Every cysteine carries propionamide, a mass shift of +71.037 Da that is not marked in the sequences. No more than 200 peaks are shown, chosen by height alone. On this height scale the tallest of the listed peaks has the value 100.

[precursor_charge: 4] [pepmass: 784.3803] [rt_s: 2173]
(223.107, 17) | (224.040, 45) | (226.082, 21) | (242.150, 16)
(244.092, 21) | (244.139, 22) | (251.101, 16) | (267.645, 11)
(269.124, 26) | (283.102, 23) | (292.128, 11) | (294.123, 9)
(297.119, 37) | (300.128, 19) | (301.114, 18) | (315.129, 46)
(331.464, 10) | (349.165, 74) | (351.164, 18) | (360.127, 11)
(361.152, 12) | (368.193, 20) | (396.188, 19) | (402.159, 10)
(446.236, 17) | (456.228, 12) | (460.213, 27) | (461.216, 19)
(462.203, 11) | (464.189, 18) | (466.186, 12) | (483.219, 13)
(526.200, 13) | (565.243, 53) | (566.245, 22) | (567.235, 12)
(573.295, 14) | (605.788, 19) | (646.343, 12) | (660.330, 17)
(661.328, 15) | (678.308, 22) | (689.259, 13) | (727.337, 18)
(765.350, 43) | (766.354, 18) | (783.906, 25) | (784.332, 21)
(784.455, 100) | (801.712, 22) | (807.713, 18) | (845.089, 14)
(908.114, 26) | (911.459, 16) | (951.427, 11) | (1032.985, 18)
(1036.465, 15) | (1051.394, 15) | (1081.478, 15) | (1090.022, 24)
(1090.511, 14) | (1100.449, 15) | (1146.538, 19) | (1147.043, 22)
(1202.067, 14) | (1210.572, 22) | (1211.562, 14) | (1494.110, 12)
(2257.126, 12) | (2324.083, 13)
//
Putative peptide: ENAVSTLQLNSSSTNHQLPSDHQTVPSSR (prob. 0.90)
Mods: none | Formula: C128H208N42O50 | Monoisotopic mass: 3133.5024 Da | Precursor error: -3.3 ppm | Explained intensity: 28% | Backbone bonds with an ion: 10 of 28 | From protein: E3 ubiquitin-protein ligase MARCHF7 (Marchf7, Q9WV66) | Residues the ladder does not order: E1-N2, V4-T6, L7-Q8, S11-L18, P19-D21, H22-Q23, T24-V25, P26-R29
Peak annotations:
226.082 b2-H2O
244.092 b2
244.139 y2-H2O
297.119 b3-H2O
315.129 b3
396.188 b4-H2O
446.236 y4
456.228 y8^2
483.219 b5-H2O
605.788 y11^2
646.343 y6
845.089 y23^3
911.459 y8
1032.985 y19^2
1081.478 y20-NH3^2
1090.022 y20^2
1146.538 y21^2
1147.043 y21^2+i
1202.067 y22-NH3^2
1210.572 y11

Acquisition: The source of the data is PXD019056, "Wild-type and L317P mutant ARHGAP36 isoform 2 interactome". The sample was obtained from Mus musculus. Sample details: strain: NIH-3T3; material: fibroblast cells; treatment: retroviral transduction of ARHGAP36-LAP; time: 24 hours after transduction; medium: DMEM with 10% calf serum; extract: LAP tandem affinity purification (anti-GFP and S-protein beads), on-bead digest. Proteolysis: trypsin.